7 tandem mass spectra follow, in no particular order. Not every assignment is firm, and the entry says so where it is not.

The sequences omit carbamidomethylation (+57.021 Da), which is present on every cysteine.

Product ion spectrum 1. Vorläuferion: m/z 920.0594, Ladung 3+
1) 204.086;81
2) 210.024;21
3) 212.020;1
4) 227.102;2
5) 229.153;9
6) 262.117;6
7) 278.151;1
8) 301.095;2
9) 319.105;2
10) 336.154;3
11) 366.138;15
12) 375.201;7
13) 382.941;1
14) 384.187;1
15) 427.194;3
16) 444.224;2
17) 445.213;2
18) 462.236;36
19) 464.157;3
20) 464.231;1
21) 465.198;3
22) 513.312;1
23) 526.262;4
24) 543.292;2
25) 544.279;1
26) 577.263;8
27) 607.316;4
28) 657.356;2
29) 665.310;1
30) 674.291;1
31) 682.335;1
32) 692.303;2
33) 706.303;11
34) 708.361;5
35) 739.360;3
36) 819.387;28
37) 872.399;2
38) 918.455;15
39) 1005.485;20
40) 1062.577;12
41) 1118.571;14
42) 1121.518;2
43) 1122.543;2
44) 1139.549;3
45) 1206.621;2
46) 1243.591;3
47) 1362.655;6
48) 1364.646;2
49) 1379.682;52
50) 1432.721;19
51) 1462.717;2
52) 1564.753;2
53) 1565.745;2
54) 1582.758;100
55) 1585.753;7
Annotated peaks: [(278.151, "y2 +MK"), (577.263, "y5 +DPS"), (706.303, "y6 +E"), (819.387, "y7 +I"), (1005.485, "y9 +SV"), (1118.571, "y10 +L"), (262.117, "b2 +FN"), (375.201, "b3 +L"), (462.236, "b4 +S"), (918.455, "b8"), (444.224, "b4-H2O"), (543.292, "b5-H2O"), (544.279, "b5-NH3"), (657.356, "b6-NH3"), (204.086, "ox HexNAc"), (366.138, "ox HexHexNAc"), (1379.682, "Y0"), (1582.758, "Y1")]
Top hit: FN(+1378.48)LSVIEDPSMK
Confidence in the match: highly likely, 90%

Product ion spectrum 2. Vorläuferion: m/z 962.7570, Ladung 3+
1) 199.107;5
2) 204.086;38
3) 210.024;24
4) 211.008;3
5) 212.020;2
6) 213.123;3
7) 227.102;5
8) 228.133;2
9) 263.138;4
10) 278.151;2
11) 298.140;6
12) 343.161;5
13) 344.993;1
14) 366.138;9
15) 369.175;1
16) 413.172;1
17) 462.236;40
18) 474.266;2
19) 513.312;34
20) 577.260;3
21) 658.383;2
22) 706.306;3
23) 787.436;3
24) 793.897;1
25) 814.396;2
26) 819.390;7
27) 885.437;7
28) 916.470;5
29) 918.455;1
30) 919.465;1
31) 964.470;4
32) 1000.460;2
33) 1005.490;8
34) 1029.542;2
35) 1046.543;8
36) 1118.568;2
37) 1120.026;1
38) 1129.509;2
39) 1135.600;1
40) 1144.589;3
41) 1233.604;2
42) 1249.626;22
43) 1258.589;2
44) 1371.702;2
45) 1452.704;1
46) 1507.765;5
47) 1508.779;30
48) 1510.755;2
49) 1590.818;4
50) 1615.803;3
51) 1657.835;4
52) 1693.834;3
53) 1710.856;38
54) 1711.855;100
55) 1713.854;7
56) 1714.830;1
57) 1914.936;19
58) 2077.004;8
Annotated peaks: [(278.151, "y2 +MK"), (462.236, "y4 +PS"), (577.260, "y5 +D"), (706.306, "y6 +E"), (819.390, "y7 +I"), (918.455, "y8 +V"), (1005.490, "y9 +S"), (1118.568, "y10 +L"), (1046.543, "b9"), (204.086, "ox HexNAc"), (366.138, "ox HexHexNAc"), (1507.765, "Y0"), (1710.856, "Y1"), (919.465, "y8 iso1")]
Top hit: KFN(+1378.48)LSVIEDPSMK
Confidence in the match: highly likely, 90%

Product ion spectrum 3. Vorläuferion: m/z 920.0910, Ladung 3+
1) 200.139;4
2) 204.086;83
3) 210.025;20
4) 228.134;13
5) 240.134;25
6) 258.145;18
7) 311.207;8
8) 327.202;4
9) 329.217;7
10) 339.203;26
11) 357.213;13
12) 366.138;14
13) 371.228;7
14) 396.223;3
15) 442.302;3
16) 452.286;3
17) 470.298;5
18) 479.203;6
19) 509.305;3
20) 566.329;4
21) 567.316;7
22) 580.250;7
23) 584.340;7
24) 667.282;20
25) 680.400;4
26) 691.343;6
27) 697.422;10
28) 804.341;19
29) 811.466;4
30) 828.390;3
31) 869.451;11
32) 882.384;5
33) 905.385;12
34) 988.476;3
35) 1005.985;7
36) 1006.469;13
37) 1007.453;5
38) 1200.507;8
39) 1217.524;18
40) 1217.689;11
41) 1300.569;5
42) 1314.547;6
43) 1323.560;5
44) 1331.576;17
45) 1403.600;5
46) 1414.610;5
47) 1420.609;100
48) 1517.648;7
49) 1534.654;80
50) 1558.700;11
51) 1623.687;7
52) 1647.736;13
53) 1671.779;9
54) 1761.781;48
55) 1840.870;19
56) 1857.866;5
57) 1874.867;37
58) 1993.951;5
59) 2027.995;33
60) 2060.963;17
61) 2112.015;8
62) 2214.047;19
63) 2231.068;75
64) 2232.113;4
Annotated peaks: [(479.203, "y4"), (580.250, "y5 +T"), (667.282, "y6 +S"), (804.341, "y7 +H"), (905.385, "y8 +T"), (1217.524, "y11 +PNT"), (1331.576, "y12 +N"), (1558.700, "y14 +NI"), (1671.779, "y15 +I"), (258.145, "b3 +VAS"), (357.213, "b4 +V"), (470.298, "b5 +I"), (584.340, "b6 +N"), (697.422, "b7 +I"), (811.466, "b8 +N"), (1200.507, "y11-NH3"), (1314.547, "y12-NH3"), (1840.870, "y17-NH3"), (240.134, "b3-H2O"), (339.203, "b4-H2O"), (452.286, "b5-H2O"), (566.329, "b6-H2O"), (567.316, "b6-NH3"), (680.400, "b7-NH3"), (329.217, "a4"), (442.302, "a5"), (204.086, "ox HexNAc"), (366.138, "ox HexHexNAc"), (2027.995, "Y0"), (2231.068, "Y1"), (200.139, "internal IN-CO"), (228.134, "internal IN"), (327.202, "internal VIN"), (371.228, "internal ASVI")]
Top hit: VASVININPN(+730.26)TTHSTGSCR
Confidence in the match: highly likely, 90%

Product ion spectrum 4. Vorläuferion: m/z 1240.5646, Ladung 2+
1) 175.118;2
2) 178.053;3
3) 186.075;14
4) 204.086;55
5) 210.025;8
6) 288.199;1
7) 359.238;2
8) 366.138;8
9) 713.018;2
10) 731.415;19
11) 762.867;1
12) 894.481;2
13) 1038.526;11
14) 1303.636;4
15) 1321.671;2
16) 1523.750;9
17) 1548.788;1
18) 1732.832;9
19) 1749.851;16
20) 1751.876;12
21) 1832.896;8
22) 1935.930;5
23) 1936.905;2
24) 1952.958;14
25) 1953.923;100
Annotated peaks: none
Top hit: not identified

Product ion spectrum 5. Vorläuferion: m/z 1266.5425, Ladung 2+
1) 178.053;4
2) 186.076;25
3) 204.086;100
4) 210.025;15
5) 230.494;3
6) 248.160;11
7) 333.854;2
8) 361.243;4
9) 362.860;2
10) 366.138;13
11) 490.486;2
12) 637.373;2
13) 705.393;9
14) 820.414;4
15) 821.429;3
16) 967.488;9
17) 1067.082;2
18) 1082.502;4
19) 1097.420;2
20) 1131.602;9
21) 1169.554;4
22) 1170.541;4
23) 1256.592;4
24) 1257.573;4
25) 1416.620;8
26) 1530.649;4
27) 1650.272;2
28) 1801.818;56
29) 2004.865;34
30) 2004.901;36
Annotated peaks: [(248.160, "y2 +TK"), (361.243, "y3 +I"), (705.393, "y6 +ACL"), (820.414, "y7 +D"), (967.488, "y8 +F"), (1082.502, "y9 +D"), (1169.554, "y10 +S"), (1256.592, "y11 +S"), (1416.620, "y12 +C"), (1530.649, "y13 +N"), (1097.420, "b10"), (186.076, "ox HexNAc-H2O"), (204.086, "ox HexNAc"), (366.138, "ox HexHexNAc"), (1801.818, "Y0"), (2004.901, "Y1")]
Top hit: TAVN(+730.26)CSSDFDACLITK
Confidence in the match: highly likely, 90%

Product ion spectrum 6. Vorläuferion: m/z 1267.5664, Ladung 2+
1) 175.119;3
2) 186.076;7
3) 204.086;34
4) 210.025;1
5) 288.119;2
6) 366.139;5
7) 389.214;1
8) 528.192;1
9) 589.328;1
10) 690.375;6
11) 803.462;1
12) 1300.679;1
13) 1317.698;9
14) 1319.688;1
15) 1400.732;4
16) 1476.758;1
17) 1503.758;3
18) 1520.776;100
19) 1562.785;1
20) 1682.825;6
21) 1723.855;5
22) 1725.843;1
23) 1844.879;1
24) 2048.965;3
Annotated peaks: [(175.119, "y1 +R"), (389.214, "y3 +VD"), (589.328, "y5 +SI"), (690.375, "y6 +T"), (803.462, "y7 +I"), (288.119, "b3 +TGE"), (186.076, "ox HexNAc-H2O"), (204.086, "ox HexNAc"), (366.139, "ox HexHexNAc"), (528.192, "ox Hex2HexNAc"), (1317.698, "Y0"), (1520.776, "Y1"), (1723.855, "Y2")]
Top hit: TGEIN(+1216.42)ITSIVDR
Confidence in the match: highly likely, 90%

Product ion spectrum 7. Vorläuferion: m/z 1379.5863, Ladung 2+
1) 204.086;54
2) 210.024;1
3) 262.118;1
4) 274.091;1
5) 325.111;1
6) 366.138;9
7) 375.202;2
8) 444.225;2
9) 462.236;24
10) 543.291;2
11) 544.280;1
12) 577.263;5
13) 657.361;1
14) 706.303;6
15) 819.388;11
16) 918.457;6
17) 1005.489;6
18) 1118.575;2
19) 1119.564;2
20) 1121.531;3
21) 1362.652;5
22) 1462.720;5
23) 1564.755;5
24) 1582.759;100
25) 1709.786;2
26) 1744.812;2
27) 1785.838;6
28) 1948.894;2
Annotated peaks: [(577.263, "y5"), (706.303, "y6 +E"), (819.388, "y7 +I"), (1005.489, "y9 +SV"), (1118.575, "y10 +L"), (262.118, "b2 +FN"), (375.202, "b3 +L"), (462.236, "b4 +S"), (918.457, "b8"), (444.225, "b4-H2O"), (543.291, "b5-H2O"), (544.280, "b5-NH3"), (657.361, "b6-NH3"), (204.086, "ox HexNAc"), (366.138, "ox HexHexNAc"), (1582.759, "Y1"), (1785.838, "Y2")]
Top hit: FN(+1378.48)LSVIEDPSMK
Confidence in the match: highly likely, 90%

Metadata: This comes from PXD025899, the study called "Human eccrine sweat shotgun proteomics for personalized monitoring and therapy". The biological source of the sample is Homo sapiens. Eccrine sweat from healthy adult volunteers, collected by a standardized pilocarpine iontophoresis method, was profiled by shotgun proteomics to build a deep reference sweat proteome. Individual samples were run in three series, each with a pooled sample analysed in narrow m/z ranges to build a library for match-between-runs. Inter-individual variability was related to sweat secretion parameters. For digestion, trypsin was used. Recorded on Q Exactive Plus. The peak lists were processed by MaxQuant, which moves fragments of known charge to their 1+ m/z.